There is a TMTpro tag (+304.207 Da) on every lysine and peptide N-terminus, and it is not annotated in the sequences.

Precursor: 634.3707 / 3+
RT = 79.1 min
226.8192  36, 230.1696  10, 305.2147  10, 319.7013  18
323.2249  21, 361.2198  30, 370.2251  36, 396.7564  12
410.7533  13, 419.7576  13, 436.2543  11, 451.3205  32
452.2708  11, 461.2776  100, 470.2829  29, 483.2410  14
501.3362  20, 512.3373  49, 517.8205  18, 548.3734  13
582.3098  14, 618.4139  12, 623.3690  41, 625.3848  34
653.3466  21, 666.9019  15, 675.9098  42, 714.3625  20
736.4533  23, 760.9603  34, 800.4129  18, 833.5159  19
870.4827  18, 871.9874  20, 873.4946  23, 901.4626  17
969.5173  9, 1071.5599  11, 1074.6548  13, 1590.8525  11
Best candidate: MMFLAAVPEKR, 0.90
Molecular formula: C74[13C]14H147N17[15N]4O20S2 | Calculated monoisotopic mass: 1900.0924 Da | Backbone bonds with an ion: 6 of 10 | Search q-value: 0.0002 | Taxon: Bdellovibrio bacteriovorus | Order not fixed by the main ion series: M2-F3, E9-R11
Fragment ions: 736.45 is y3 +EKR | 833.52 is y4 +P | 1074.65 is y7 +AAV | 436.25 is b1 +M | 714.36 is b3 +MF | 969.52 is b6 +LAA | 305.21 is whole tag

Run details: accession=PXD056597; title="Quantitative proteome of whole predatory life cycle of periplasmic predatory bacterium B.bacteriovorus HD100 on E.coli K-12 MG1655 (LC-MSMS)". The sample material stems from Bdellovibrio bacteriovorus HD100. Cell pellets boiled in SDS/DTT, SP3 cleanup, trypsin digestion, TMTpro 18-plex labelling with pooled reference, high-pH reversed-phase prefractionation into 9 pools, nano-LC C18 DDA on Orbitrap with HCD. Sample details: strain: HD100 and K-12 MG1655; material: cell pellet; genotype: wild type; medium: Ca/HEPES buffer. Protein cleavage by trypsin. Run on Orbitrap Fusion Lumos.